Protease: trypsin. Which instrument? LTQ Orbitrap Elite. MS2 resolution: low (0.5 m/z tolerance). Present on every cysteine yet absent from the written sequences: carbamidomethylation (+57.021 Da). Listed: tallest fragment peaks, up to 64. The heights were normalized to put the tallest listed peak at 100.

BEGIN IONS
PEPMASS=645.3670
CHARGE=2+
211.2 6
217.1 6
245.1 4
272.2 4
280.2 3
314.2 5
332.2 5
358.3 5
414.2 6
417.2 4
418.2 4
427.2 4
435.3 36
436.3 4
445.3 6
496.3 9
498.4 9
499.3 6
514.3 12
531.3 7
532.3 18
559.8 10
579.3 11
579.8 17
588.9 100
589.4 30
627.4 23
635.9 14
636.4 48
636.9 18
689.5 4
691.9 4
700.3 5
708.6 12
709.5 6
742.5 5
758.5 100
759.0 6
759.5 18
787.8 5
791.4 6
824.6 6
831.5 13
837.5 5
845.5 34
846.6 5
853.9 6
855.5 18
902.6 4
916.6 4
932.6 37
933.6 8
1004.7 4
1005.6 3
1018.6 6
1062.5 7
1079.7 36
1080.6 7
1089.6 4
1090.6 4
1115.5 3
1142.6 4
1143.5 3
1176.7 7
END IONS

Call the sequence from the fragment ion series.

Since the precursor at m/z 645.3670 has charge 2+, its neutral mass is 1288.719 Da.

y ions, from the C-terminus, starting at water plus a proton (19.018):
y2 272.2: +253.2 = a gap that fits P + R (order open)
y3 435.3: +163.1 = Y
y? 758.5: +323.2 = a gap that fits C(+57.02) + Y, or H + W (order open)
y? 845.5: +87.0 = S
y? 932.6: +87.1 = S
y? 1079.7: +147.1 = F
y? 1176.7: +97.0 = P
End of the y ladder to MH+: 113.0 = L/I

The b series goes from the N-terminus, and its starting value is a proton (1.007):
b2 211.2: +210.2 = a gap that fits L/I + P (order open)
b3 358.3: +147.1 = F
b4 445.3: +87.0 = S
b5 532.3: +87.0 = S
b7 742.5: +210.2 = a gap that fits L/I + P (order open)
b8 855.5: +113.0 = L/I
b9 1018.6: +163.1 = Y
b10 1115.5: +96.9 = P
Mass difference, last b ion to MH+ minus H2O: 156.2 = R

Result: LPFSS<gap 210.2>LYPR, incomplete where a mass is shown. L stands for leucine or isoleucine, which have the same mass.

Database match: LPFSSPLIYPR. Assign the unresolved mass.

The gap of 210.2 is PL, calculated 210.137.
Peptide mass: 1288.718 Da (calculated).

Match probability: 99%
Fragment ions:
ion	m/z
b2	211.2
y2	272.2
b3	358.3
b4-H2O	427.2
y3	435.3
y3 iso1	436.3
b4	445.3
b5-H2O	514.3
b5	532.3
y10-H2O++	579.8
y10++	588.9
parent-H2O++	636.4
b7	742.5
y6	758.5
b8-H2O	837.5
y7	845.5
y7 iso1	846.6
b8	855.5
y8	932.6
y8 iso1	933.6
b9	1018.6
y9-NH3	1062.5
y9	1079.7
y9 iso1	1080.6
b10	1115.5
y10	1176.7